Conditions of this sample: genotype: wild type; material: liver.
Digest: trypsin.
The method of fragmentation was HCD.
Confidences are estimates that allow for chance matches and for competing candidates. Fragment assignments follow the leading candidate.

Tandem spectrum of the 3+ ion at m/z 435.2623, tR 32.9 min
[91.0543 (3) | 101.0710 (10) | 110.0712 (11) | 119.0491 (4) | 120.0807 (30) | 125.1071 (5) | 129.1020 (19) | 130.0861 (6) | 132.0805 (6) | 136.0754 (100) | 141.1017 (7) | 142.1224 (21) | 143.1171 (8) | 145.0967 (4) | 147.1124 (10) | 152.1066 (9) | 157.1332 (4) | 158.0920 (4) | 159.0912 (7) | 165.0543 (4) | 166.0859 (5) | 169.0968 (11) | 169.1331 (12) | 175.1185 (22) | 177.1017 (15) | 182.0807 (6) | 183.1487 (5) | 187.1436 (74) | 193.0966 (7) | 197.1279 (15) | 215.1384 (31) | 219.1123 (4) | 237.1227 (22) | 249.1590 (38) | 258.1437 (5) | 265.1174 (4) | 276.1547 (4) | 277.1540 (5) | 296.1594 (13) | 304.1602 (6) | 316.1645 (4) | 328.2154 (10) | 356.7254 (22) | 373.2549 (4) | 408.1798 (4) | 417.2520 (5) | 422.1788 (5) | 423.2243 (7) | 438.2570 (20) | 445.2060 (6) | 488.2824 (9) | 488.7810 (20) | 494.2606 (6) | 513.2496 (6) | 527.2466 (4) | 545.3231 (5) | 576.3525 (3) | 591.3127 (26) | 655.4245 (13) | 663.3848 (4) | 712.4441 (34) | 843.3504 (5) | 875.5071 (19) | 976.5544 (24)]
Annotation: y1 = 175.1185 | y3 = 373.2549 | y5 = 655.4245 | y5^2 = 328.2154 | y6 = 712.4441 | y6^2 = 356.7254 | y7 = 875.5071 | y7^2 = 438.2570 | y8 = 976.5544 | y8^2 = 488.7810 | y9^2 = 545.3231 | b2 = 215.1384 | y1-NH3 = 158.0920 | b2-H2O = 197.1279 | a2 = 187.1436 | internal TY-CO = 237.1227 | internal TY = 265.1174 | imm(Y) = 136.0754
Possible identities:
1) LTITYGPK(cam)VVR [medium, 75%]
2) something unlisted [very low, 25%]